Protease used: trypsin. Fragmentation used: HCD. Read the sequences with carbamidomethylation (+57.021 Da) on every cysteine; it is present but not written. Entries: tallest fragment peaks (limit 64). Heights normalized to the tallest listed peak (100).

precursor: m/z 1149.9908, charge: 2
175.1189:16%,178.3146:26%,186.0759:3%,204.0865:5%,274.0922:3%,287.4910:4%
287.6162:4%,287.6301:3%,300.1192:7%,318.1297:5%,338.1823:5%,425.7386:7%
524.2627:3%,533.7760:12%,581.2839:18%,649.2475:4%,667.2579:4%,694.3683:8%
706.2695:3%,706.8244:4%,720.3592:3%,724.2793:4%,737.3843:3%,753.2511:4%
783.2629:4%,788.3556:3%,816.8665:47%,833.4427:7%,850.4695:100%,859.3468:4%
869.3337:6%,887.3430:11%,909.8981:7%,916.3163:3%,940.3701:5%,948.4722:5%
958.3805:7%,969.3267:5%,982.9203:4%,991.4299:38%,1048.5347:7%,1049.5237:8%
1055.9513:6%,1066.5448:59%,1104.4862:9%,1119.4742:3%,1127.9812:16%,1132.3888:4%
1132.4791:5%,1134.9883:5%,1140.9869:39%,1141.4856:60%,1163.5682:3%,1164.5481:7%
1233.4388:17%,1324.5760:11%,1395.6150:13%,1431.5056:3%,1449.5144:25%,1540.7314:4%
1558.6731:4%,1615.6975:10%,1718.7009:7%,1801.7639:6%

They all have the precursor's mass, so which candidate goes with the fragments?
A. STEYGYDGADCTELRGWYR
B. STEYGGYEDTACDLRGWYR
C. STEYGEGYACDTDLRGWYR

Select C (STEYGEGYACDTDLRGWYR). Matched b and y ions: 12 for A, 14 for B and 21 for C.

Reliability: confident
Fragment assignments:
m/z 175.12: y(1)
m/z 338.18: y(2)
m/z 524.26: y(3)
m/z 581.28: y(4)
m/z 737.38: y(5)
m/z 850.47: y(6)
m/z 1066.54: y(8)
m/z 706.82: y(11)^2+
m/z 788.36: y(12)^2+
m/z 816.87: y(13)^2+
m/z 909.90: y(15)^2+
m/z 991.43: y(16)^2+
m/z 1055.95: y(17)^2+
m/z 318.13: b(3)
m/z 667.26: b(6)
m/z 724.28: b(7)
m/z 887.34: b(8)
m/z 958.38: b(9)
m/z 1233.44: b(11)
m/z 1449.51: b(13)
m/z 1718.70: b(15)
m/z 720.36: y(5)-NH3
m/z 833.44: y(6)-NH3
m/z 948.47: y(7)-NH3
m/z 1048.53: y(8)-H2O
m/z 1049.52: y(8)-NH3
m/z 1163.57: y(9)-H2O
m/z 1164.55: y(9)-NH3
m/z 1324.58: y(10)-NH3
m/z 1395.62: y(11)-NH3
m/z 1558.67: y(12)-NH3
m/z 1615.70: y(13)-NH3
m/z 1801.76: y(15)-NH3
m/z 982.92: y(16)-NH3^2+
m/z 300.12: b(3)-H2O
m/z 649.25: b(6)-H2O
m/z 706.27: b(7)-H2O
m/z 869.33: b(8)-H2O
m/z 940.37: b(9)-H2O
m/z 1431.51: b(13)-H2O
m/z 859.35: a(8)
m/z 1140.99: parent-H2O^2+
m/z 1141.49: parent-NH3^2+